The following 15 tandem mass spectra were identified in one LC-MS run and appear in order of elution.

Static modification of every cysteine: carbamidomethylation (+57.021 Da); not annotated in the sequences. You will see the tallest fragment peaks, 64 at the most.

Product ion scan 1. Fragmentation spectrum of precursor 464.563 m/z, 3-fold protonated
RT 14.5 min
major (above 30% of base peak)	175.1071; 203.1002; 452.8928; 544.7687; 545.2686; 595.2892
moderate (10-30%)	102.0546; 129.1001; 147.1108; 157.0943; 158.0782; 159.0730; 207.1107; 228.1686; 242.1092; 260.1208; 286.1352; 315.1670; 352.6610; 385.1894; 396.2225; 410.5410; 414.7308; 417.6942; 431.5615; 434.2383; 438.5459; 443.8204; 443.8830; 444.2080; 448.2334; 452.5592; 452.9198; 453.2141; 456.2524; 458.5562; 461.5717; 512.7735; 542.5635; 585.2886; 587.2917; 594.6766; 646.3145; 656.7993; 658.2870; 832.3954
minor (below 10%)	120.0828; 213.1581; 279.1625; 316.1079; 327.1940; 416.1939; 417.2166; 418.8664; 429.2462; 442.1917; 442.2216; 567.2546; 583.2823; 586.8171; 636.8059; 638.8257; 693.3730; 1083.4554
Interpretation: TTTSAVM[Oxidation]VHCLR
Assignment confidence: highly likely, 90%
Mods: oxidation on M7
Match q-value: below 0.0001
Protein match: Liver carboxylesterase 1 (CES1, P23141)
Protein's organism: Homo sapiens
Measured neutral mass: 1390.667 Da
Fragment ions:
175.1071 a(2)
203.1002 b(2)
260.1208 TSA internal
286.1352 b(3)-H2O
416.1939 y(6)^2
417.2166 AVM[Oxidation]V internal
444.2080 b(5)-H2O
448.2334 y(3)
458.5562 parent-H2O^3
544.7687 y(9)^2
545.2686 y(9)^2 M+1
585.2886 y(4)
595.2892 y(10)^2
636.8059 y(11)-H2O^2

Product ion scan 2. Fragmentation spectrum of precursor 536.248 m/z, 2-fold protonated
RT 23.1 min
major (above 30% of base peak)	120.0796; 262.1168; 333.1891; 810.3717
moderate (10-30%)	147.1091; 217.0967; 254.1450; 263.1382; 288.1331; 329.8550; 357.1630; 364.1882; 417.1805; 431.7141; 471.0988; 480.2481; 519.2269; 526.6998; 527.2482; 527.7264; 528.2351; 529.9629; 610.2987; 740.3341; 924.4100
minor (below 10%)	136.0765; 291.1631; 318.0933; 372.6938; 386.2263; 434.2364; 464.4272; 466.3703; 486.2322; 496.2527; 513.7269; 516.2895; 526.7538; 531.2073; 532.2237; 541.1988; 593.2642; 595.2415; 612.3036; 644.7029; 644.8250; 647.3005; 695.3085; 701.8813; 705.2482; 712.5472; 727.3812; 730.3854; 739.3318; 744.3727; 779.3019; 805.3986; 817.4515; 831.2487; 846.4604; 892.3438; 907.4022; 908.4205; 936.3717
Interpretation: FNAENYWK
Assignment confidence: almost certain, 99%
Mods: none
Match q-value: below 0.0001
Protein match: Aldehyde oxidase (AOX1, Q06278)
Protein's organism: Homo sapiens
Measured neutral mass: 1070.481 Da
Fragment ions:
120.0796 imm F
136.0765 imm Y
147.1091 y(1)
262.1168 b(2)
333.1891 y(2)
496.2527 y(3)
527.7264 parent-NH3^2
593.2642 y(4)-NH3
610.2987 y(4)
739.3318 y(5)
810.3717 y(6)
924.4100 y(7)

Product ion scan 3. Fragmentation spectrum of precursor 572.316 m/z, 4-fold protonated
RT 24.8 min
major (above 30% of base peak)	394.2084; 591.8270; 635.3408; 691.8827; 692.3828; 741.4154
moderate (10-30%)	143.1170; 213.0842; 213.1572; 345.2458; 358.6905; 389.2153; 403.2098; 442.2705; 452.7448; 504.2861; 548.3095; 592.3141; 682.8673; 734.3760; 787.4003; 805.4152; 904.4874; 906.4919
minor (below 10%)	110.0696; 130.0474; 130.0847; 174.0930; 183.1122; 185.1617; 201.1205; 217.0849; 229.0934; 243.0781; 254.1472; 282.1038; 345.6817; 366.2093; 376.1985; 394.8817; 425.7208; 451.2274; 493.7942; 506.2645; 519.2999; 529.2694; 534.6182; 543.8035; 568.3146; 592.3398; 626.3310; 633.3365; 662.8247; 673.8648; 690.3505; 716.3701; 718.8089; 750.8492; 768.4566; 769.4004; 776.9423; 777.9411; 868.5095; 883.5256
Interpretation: HPAVVETAVISSPDPVRGEVVK
Assignment confidence: highly likely, 90%
Mods: none
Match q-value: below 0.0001
Measured neutral mass: 2285.235 Da
Fragment ions:
110.0696 imm H
130.0847 y(1)-NH3
183.1122 IS-H2O internal
185.1617 VI-CO internal
201.1205 IS internal
213.0842 PD internal
213.1572 VI internal
345.2458 y(3)
358.6905 b(7)-H2O^2
394.2084 b(8)-H2O^2
394.8817 y(11)^3
403.2098 b(8)^2
442.2705 y(8)^2
452.7448 b(9)^2
504.2861 b(5)
543.8035 b(11)-H2O^2
548.3095 y(10)^2
591.8270 y(11)^2
626.3310 y(12)-H2O^2
633.3365 b(6)
635.3408 y(12)^2
682.8673 y(13)-H2O^2
691.8827 y(13)^2
692.3828 y(13)^2 M+1
716.3701 b(7)-H2O
734.3760 b(7)
741.4154 y(14)^2
768.4566 y(7)-H2O
776.9423 y(15)^2
787.4003 b(8)-H2O
805.4152 b(8)
883.5256 y(8)
904.4874 b(9)

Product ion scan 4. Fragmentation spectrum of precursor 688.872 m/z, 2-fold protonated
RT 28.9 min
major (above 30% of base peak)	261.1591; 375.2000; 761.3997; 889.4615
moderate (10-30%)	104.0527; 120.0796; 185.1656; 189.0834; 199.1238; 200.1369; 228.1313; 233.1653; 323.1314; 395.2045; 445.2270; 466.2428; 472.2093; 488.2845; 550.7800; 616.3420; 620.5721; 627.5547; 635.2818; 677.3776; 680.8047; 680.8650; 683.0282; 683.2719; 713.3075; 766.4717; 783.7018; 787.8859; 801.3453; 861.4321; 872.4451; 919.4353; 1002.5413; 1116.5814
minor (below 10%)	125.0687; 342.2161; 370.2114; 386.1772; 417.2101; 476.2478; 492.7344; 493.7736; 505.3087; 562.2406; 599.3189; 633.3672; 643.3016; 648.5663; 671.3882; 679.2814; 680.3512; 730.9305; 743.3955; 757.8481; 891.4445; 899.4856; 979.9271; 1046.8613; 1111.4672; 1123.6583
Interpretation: FINLQPSTLTDK
Assignment confidence: highly likely, 90%
Mods: none
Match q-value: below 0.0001
Protein match: Outer mitochondrial transmembrane helix translocase (ATAD1, Q8NBU5)
Protein's organism: Homo sapiens
Measured neutral mass: 1375.729 Da
Fragment ions:
120.0796 imm F
200.1369 IN-CO internal
228.1313 IN internal
233.1653 a(2)
261.1591 b(2)
375.2000 b(3)
445.2270 y(8)^2
488.2845 b(4)
599.3189 b(5)-NH3
616.3420 b(5)
680.3512 parent-NH3^2
743.3955 y(7)-H2O
761.3997 y(7)
889.4615 y(8)
1002.5413 y(9)
1116.5814 y(10)

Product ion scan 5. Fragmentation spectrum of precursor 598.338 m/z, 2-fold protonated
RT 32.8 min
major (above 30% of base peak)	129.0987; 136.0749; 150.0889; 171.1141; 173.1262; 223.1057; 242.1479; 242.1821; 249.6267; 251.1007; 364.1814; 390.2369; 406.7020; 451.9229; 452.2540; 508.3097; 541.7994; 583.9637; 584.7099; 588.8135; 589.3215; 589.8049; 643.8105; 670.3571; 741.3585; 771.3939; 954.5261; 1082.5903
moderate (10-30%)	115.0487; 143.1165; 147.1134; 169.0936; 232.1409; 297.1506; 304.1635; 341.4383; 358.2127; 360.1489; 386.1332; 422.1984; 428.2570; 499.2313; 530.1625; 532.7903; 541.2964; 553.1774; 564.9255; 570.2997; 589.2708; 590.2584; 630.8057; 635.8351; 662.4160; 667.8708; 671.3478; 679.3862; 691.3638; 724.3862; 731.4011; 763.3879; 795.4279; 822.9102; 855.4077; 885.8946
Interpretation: IQEYIIAFAK
Assignment confidence: highly likely, 90%
Mods: none
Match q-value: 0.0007
Protein match: Flavin-containing monooxygenase 3 (FMO3, P31513)
Protein's organism: Homo sapiens
Measured neutral mass: 1194.661 Da
Fragment ions:
136.0749 imm Y
147.1134 y(1)
242.1479 b(2)
532.7903 y(9)-H2O^2
541.7994 y(9)^2
662.4160 y(6)
954.5261 y(8)
1082.5903 y(9)

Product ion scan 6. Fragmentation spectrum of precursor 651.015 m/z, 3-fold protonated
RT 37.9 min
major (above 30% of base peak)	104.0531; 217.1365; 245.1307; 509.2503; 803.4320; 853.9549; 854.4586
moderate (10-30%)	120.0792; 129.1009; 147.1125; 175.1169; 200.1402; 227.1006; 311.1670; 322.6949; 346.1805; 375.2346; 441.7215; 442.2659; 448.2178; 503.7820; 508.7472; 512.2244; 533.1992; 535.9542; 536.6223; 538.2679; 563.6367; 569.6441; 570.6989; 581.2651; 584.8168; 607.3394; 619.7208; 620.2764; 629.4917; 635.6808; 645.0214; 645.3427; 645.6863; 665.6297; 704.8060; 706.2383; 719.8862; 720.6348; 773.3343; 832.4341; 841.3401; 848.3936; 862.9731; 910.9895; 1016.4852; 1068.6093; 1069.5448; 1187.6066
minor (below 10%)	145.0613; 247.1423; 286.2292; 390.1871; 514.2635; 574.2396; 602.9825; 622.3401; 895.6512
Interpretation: MLTPAFHFNILKPYMK
Assignment confidence: highly likely, 90%
Mods: none
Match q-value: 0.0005
Measured neutral mass: 1950.023 Da
Fragment ions:
104.0531 imm M
120.0792 imm F
129.1009 y(1)-H2O
147.1125 y(1)
217.1365 a(2)
245.1307 b(2)
346.1805 b(3)
514.2635 b(5)
535.9542 y(13)^3
538.2679 y(4)
645.3427 parent-NH3^3
803.4320 y(13)^2
853.9549 y(14)^2
854.4586 y(14)^2 M+1

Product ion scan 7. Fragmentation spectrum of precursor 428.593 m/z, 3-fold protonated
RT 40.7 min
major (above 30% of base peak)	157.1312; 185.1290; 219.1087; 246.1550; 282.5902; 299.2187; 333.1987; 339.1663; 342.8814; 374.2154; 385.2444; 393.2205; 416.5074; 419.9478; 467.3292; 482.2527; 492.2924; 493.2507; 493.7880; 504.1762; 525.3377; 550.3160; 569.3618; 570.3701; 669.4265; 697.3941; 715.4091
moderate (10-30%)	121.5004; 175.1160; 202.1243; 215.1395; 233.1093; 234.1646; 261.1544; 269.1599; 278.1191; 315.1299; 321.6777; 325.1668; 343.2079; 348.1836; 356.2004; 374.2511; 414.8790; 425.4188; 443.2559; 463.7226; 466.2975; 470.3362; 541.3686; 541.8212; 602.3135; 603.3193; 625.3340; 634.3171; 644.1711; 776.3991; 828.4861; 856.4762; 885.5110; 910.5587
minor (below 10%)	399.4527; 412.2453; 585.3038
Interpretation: ALLTGLLDLQAR
Assignment confidence: almost certain, 99%
Mods: none
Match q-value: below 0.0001
Protein match: 4-aminobutyrate aminotransferase, mitochondrial (ABAT, P80404)
Protein's organism: Homo sapiens
Measured neutral mass: 1282.757 Da
Fragment ions:
157.1312 a(2)
175.1160 y(1)
185.1290 b(2)
246.1550 y(2)
356.2004 y(3)-H2O
374.2154 y(3)
385.2444 LLTG internal
443.2559 y(8)^2
493.7880 y(9)^2
541.3686 a(6)
541.8212 y(10)-NH3^2
569.3618 b(6)
585.3038 y(5)-NH3
697.3941 y(6)-H2O
715.4091 y(6)
828.4861 y(7)
885.5110 y(8)
910.5587 b(9)

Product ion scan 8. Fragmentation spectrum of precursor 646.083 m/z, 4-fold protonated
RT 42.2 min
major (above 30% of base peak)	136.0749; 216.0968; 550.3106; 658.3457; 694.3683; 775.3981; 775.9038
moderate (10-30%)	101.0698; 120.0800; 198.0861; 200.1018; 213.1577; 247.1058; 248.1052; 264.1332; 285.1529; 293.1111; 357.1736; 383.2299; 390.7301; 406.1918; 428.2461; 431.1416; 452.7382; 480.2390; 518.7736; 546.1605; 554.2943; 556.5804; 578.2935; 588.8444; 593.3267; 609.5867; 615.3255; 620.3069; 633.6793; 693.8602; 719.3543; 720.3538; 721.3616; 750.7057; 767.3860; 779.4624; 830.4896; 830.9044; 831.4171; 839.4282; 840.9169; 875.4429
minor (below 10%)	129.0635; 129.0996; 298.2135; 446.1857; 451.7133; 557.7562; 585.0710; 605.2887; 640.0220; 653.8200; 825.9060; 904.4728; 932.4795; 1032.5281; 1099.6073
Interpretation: TNVLYELAQYASEPSEQELLRK
Assignment confidence: highly likely, 90%
Mods: none
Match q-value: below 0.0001
Protein match: NADPH--cytochrome P450 reductase (POR, P16435)
Protein's organism: Homo sapiens
Measured neutral mass: 2580.303 Da
Fragment ions:
101.0698 imm Q
136.0749 imm Y
198.0861 b(2)-H2O
216.0968 b(2)
428.2461 b(4)
550.3106 y(9)^2
658.3457 y(11)^2
693.8602 y(12)^2
694.3683 y(12)^2 M+1
720.3538 b(6)
775.3981 y(13)^2
775.9038 y(13)^2 M+1
830.9044 y(14)-NH3^2
839.4282 y(14)^2
904.4728 b(8)
1032.5281 b(9)
1099.6073 y(9)

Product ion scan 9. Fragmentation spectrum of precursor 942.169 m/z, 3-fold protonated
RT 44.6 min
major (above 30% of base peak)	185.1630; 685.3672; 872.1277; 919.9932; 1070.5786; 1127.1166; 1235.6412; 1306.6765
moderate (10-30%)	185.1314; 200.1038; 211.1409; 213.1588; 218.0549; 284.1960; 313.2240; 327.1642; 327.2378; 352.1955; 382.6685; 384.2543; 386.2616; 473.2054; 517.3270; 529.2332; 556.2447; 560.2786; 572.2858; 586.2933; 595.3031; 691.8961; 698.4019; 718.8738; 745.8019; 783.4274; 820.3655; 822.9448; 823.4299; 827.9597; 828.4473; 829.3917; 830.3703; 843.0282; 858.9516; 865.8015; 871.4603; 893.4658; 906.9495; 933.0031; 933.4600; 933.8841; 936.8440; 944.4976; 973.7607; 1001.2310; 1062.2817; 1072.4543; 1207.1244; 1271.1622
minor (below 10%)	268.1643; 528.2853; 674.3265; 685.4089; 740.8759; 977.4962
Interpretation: IVAAGCIPLTLGGDHTITYPILQAMAK
Assignment confidence: highly likely, 90%
Mods: only the fixed ones
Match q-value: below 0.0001
Protein match: Guanidino acid hydrolase, mitochondrial (AGMAT, Q9BSE5)
Protein's organism: Homo sapiens
Measured neutral mass: 2823.485 Da
Fragment ions:
185.1630 a(2)
200.1038 AAG internal
213.1588 b(2)
284.1960 b(3)
352.1955 HTI internal
572.2858 b(6)
685.3672 b(7)
871.4603 y(25)^3
1070.5786 y(20)^2
1127.1166 y(21)^2
1207.1244 y(22)^2
1235.6412 y(23)^2
1271.1622 y(24)^2
1306.6765 y(25)^2

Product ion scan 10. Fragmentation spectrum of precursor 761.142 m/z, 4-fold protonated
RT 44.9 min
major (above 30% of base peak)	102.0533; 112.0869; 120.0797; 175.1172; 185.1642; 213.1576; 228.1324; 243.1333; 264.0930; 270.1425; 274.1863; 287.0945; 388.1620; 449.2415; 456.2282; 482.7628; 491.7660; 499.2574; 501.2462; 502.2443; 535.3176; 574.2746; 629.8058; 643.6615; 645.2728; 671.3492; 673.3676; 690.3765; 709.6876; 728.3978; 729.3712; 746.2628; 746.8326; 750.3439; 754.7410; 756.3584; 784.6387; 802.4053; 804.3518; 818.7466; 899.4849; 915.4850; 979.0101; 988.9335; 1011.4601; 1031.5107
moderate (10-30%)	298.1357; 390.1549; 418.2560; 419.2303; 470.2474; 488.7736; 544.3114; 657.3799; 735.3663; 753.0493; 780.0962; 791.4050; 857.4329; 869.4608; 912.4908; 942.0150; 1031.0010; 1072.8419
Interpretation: LNCLVAPTLFLEFHGSQQALEEQLQR
Assignment confidence: highly likely, 90%
Mods: only the fixed ones
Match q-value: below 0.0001
Protein match: Probable D-lactate dehydrogenase, mitochondrial (LDHD, Q86WU2)
Protein's organism: Homo sapiens
Measured neutral mass: 3040.539 Da
Fragment ions:
102.0533 imm E
112.0869 imm R-NH3
120.0797 imm F
175.1172 y(1)
228.1324 b(2)
270.1425 APT internal
388.1620 b(3)
449.2415 y(7)-H2O^2
501.2462 b(4)
544.3114 y(4)
671.3492 b(6)
673.3676 y(5)
802.4053 y(6)
869.4608 b(8)
915.4850 y(7)

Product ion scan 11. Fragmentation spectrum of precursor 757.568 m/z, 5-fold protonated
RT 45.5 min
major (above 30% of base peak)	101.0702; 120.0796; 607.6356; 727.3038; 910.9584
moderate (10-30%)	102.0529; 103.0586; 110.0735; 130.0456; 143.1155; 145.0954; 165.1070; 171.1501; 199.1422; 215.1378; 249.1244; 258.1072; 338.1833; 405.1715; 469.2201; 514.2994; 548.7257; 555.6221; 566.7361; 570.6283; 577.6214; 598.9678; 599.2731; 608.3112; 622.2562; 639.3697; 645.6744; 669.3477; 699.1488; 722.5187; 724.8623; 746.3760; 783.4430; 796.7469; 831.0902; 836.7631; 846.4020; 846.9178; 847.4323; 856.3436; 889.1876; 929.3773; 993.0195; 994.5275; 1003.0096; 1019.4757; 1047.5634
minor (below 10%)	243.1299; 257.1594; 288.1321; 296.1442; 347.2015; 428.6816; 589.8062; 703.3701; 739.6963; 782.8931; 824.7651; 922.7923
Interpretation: VVLEKPFGHDHFSAQQLATELGTFFQEEEMYR
Assignment confidence: highly likely, 90%
Mods: none
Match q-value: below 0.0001
Protein match: GDH/6PGL endoplasmic bifunctional protein (H6PD, O95479)
Protein's organism: Homo sapiens
Measured neutral mass: 3782.804 Da
Fragment ions:
101.0702 imm Q
102.0529 imm E
120.0796 imm F
171.1501 a(2)
199.1422 b(2)
338.1833 y(2)
405.1715 FQE internal
428.6816 y(6)^2
469.2201 y(3)
607.6356 b(16)^3
727.3038 y(5)
782.8931 b(14)^2
846.9178 b(15)^2
856.3436 y(6)
910.9584 b(16)^2
1003.0096 b(18)^2

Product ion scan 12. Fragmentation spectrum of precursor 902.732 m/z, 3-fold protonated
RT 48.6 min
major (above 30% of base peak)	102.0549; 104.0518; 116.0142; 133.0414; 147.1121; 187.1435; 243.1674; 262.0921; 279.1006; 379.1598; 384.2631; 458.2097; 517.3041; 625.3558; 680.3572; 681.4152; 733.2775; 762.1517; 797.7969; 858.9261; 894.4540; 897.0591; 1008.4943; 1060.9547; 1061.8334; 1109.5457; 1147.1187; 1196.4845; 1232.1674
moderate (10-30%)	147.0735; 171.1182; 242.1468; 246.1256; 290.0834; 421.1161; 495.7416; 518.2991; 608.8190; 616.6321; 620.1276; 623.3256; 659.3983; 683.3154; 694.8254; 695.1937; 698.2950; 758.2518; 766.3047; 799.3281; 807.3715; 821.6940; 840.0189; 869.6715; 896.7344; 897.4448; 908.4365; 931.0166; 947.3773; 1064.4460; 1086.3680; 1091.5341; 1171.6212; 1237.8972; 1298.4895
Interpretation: VADPWGGSYMMECLTNDVYDAALK
Assignment confidence: highly likely, 90%
Mods: only the fixed ones
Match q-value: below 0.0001
Protein match: Methylmalonyl-CoA mutase, mitochondrial (MMUT, P22033)
Protein's organism: Homo sapiens
Measured neutral mass: 2705.174 Da
Fragment ions:
102.0549 imm E
104.0518 imm M
133.0414 imm C(cam)
147.1121 y(1)
243.1674 y(2)-NH3
421.1161 MEC internal
495.7416 y(9)-H2O^2
680.3572 y(6)
683.3154 b(7)
894.4540 y(8)
896.7344 parent-H2O^3
897.0591 parent-NH3^3
1008.4943 y(9)
1060.9547 y(19)-NH3^2
1064.4460 b(10)
1091.5341 y(10)-H2O
1109.5457 y(10)

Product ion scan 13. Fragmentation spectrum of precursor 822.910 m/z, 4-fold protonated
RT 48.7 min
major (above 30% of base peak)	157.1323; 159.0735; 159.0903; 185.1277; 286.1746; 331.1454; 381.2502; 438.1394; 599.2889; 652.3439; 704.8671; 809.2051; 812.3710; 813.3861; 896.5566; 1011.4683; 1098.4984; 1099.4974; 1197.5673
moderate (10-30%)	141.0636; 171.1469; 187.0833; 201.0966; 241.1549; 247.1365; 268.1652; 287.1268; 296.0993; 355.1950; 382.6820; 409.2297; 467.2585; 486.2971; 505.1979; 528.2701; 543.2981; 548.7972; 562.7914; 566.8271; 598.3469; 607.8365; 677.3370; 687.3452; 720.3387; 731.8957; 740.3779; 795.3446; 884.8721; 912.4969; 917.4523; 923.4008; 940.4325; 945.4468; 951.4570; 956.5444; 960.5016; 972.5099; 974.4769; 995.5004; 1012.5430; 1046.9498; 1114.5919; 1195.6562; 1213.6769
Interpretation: AITISSALQAGTVWVNCYGVVSAQCPFGGFK
Assignment confidence: highly likely, 90%
Mods: only the fixed ones
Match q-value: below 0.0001
Protein match: Aldehyde dehydrogenase 1A1 (ALDH1A1, P00352)
Protein's organism: Homo sapiens
Measured neutral mass: 3287.611 Da
Fragment ions:
157.1323 a(2)
159.0903 imm W
185.1277 b(2)
268.1652 b(3)-H2O
286.1746 b(3)
381.2502 b(4)-H2O
486.2971 b(5)
599.2889 y(11)^2
652.3439 y(6)
677.3370 y(13)^2
795.3446 y(7)-NH3
812.3710 y(7)
923.4008 y(8)-NH3
940.4325 y(8)
945.4468 y(17)^2
956.5444 b(10)
1011.4683 y(9)
1098.4984 y(10)
1099.4974 y(10) M+1
1114.5919 b(12)
1195.6562 b(13)-H2O
1197.5673 y(11)
1213.6769 b(13)

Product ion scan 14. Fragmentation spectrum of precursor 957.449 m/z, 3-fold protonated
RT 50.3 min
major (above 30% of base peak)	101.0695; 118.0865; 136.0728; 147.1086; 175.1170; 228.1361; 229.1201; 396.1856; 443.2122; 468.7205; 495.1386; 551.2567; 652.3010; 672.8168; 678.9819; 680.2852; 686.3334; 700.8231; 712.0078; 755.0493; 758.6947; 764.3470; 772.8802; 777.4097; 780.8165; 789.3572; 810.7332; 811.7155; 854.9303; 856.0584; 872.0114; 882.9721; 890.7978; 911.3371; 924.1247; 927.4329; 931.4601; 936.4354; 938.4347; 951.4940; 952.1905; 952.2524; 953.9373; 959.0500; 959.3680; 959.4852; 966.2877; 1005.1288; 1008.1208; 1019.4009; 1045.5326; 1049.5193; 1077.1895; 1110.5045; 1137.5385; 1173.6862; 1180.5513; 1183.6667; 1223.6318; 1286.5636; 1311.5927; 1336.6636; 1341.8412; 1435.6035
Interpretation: [Gln->pyro-Glu]-QAGSDRPFTLDDLQYMIFHTPFCK
Assignment confidence: highly likely, 90%
Mods: cyclisation to pyroglutamate on the N-terminus
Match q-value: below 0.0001
Protein match: Hydroxymethylglutaryl-CoA synthase, mitochondrial (HMGCS2, P54868)
Protein's organism: Homo sapiens
Measured neutral mass: 2869.325 Da
Fragment ions:
101.0695 imm Q
136.0728 imm Y
147.1086 y(1)
468.7205 y(7)^2
551.2567 y(4)
652.3010 y(5)
764.3470 b(14)^2
789.3572 y(6)
936.4354 y(7)
1049.5193 y(8)
1180.5513 y(9)
1286.5636 b(12)

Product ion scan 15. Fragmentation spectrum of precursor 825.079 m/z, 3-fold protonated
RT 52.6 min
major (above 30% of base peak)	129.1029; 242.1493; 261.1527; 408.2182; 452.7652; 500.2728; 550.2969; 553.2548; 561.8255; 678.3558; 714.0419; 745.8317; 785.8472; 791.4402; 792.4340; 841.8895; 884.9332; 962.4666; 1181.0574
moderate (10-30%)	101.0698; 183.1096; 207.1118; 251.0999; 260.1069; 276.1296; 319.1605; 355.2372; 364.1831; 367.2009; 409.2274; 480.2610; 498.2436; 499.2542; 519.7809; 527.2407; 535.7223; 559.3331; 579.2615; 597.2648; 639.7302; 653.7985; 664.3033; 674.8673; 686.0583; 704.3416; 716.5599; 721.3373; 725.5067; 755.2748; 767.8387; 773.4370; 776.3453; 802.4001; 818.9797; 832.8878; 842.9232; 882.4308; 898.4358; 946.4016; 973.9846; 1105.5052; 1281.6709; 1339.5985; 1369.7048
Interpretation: LSYYPHCLASFTELLQAAFGGK
Assignment confidence: almost certain, 99%
Mods: only the fixed ones
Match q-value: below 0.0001
Protein match: Glycine N-methyltransferase (GNMT, Q14749)
Protein's organism: Homo sapiens
Measured neutral mass: 2472.215 Da
Fragment ions:
101.0698 imm Q
183.1096 b(2)-H2O
261.1527 y(3)
276.1296 AFG internal
364.1831 b(3)
408.2182 y(4)
452.7652 y(9)^2
499.2542 a(4)
527.2407 b(4)
550.2969 y(6)
553.2548 b(9)^2
579.2615 PHCLA internal
678.3558 y(7)
776.3453 b(13)-H2O^2
791.4402 y(8)
832.8878 b(14)-H2O^2
841.8895 b(14)^2
898.4358 b(15)^2
962.4666 b(16)^2
973.9846 y(18)^2
1105.5052 b(9)
1281.6709 y(12)
1339.5985 b(11)

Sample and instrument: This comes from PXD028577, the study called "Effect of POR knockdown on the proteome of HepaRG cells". Sample: Homo sapiens. Experimental condition: strain: HepaRG; material: differentiated HepaRG cells; genotype: vector control. Enzyme used for proteolysis: trypsin. The spectra were recorded on 6550 iFunnel Q-TOF LC/MS.